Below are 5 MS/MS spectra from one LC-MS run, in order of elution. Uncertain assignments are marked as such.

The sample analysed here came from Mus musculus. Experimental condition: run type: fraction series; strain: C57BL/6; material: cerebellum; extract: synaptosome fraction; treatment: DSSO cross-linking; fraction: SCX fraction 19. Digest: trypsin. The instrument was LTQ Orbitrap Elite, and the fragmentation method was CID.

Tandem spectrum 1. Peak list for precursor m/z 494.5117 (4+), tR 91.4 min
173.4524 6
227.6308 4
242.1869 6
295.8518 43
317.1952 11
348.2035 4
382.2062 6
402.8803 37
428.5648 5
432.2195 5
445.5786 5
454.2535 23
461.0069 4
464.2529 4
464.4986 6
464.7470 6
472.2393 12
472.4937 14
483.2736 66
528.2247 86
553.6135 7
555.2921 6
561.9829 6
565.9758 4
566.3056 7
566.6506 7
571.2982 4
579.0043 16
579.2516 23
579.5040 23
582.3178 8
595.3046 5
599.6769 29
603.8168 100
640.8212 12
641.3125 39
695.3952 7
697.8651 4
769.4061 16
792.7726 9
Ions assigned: y4^2+ 227.6308; int IK 242.1869; y3 317.1952; y6^2+ 348.2035; y11^3+ 402.8803; y12^3+ 445.5786; y4 454.2535; y13^3+ 483.2736; b4 528.2247; b14^3+ 553.6135; y10^2+ 555.2921; y5 582.3178; y11-NH3^2+ 595.3046; y11^2+ 603.8168; b11^2+ 640.8212; b5 641.3125; y6 695.3952; b6 769.4061
What it could be:
* C[Pyro-carbamidomethyl]RLDIKPDEAVLQHAAR, 70%
Neutral mass: 1974.018 Da

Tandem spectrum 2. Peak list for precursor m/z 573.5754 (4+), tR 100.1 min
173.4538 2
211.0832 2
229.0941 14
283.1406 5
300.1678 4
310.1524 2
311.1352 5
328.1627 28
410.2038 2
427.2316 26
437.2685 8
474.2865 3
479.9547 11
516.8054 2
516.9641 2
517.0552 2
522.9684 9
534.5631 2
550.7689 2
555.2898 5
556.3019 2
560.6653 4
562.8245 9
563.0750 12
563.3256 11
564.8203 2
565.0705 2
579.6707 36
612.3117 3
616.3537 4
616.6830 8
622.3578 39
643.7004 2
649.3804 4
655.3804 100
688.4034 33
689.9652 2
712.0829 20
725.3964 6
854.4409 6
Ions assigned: b2-H2O 211.0832; b2 229.0941; a3 300.1678; b3-H2O 310.1524; b3-NH3 311.1352; b3 328.1627; b4-NH3 410.2038; b4 427.2316; y12^3+ 437.2685; y13^3+ 479.9547; y14^3+ 522.9684; b5 555.2898; y15^3+ 560.6653; y16^3+ 579.6707; b6 612.3117; y17^3+ 622.3578; y18^3+ 655.3804; y19^3+ 688.4034; y20^3+ 712.0829; b7 725.3964; b8 854.4409
What it could be:
* [Carbamyl]-NAVVQGLEQPHGLVVHPLRGK, 30%
Neutral mass: 2290.272 Da

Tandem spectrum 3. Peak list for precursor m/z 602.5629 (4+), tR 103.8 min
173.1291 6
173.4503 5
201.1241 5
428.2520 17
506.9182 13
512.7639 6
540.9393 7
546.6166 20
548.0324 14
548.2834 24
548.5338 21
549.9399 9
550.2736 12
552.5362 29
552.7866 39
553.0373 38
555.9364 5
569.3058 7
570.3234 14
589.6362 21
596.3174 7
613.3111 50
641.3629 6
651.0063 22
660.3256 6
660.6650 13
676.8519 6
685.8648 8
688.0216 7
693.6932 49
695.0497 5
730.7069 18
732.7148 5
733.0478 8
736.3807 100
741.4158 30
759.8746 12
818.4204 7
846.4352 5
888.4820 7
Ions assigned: a2 173.1291; b2 201.1241; y9^2+ 512.7639; y14^3+ 546.6166; y19^4+ 552.5362; y19^4+ isotope 552.7866; y19^4+ 2nd isotope 553.0373; y10^2+ 569.3058; b5 570.3234; y15^3+ 589.6362; y16^3+ 613.3111; b6 641.3629; y17^3+ 651.0063; y12^2+ 676.8519; y18^3+ 693.6932; y19^3+ 736.3807
What it could be:
* SLQQLAEERSQLLGS[Formyl]AHEVQR, 35%
Neutral mass: 2406.222 Da

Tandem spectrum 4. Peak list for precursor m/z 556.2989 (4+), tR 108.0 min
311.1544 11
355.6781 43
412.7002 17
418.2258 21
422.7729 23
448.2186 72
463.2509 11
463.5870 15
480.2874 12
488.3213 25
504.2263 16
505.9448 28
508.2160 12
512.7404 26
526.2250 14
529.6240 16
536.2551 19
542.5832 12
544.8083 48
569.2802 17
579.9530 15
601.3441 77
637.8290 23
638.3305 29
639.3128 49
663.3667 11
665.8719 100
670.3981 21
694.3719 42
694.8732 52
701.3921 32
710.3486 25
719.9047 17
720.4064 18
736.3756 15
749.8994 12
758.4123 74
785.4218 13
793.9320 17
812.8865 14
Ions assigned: nothing assigned
What it could be: not identified
Neutral mass: 2221.166 Da

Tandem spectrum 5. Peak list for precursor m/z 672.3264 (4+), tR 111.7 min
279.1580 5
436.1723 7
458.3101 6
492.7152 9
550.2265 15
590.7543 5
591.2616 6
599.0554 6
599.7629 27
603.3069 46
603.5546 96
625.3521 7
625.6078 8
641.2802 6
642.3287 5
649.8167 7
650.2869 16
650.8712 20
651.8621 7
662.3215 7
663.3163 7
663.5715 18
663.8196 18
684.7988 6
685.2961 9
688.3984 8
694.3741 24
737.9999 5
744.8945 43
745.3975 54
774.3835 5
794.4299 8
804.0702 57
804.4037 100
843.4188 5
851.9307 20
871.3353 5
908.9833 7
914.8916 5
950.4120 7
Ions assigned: b8^2+ 436.1723; b9^2+ 492.7152; b10^2+ 550.2265; b11-H2O^2+ 590.7543; b11-H2O^2+ isotope 591.2616; b11^2+ 599.7629; b12-H2O^2+ 641.2802; b12^2+ 650.2869; b13-H2O^2+ 684.7988; b13-NH3^2+ 685.2961; y11^2+ 694.3741; y12^2+ 744.8945; y12^2+ isotope 745.3975; y13^2+ 794.4299; b8 871.3353
What it could be:
* NMGHSNTEIDVTSLRTPELTWER, 60%
Neutral mass: 2685.276 Da